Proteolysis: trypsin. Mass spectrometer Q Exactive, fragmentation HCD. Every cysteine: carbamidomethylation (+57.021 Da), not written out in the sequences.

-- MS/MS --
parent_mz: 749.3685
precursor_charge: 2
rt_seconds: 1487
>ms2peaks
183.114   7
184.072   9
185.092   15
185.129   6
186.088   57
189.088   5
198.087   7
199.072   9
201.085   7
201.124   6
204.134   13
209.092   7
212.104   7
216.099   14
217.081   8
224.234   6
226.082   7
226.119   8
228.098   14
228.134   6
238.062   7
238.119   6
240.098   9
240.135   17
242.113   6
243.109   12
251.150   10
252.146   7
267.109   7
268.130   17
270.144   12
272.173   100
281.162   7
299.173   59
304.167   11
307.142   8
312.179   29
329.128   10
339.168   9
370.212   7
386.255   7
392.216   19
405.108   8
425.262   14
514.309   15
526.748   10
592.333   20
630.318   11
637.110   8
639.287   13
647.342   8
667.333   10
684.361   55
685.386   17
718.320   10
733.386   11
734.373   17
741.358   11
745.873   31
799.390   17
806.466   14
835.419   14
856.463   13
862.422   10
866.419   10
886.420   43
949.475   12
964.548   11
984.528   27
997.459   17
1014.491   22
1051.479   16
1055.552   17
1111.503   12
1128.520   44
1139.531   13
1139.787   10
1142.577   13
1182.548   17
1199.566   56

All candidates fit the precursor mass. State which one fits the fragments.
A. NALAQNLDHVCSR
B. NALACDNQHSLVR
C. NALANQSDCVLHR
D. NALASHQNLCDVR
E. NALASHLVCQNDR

Best fit: C
b and y ions matched to peaks: 6 for A, 5 for B, 11 for C, 6 for D and 6 for E.

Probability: 99%
Identified fragments:
  299.17 b3
  186.09 b2
  1199.57 y10
  684.36 y5
  1128.52 y9
  886.42 y7
  312.18 y2
  1014.49 y8
  799.39 y6
  1182.55 y10-NH3
  997.46 y8-NH3
  425.26 y3
  1111.50 y9-NH3
  667.33 y5-NH3
  370.21 b4
  281.16 b3-H2O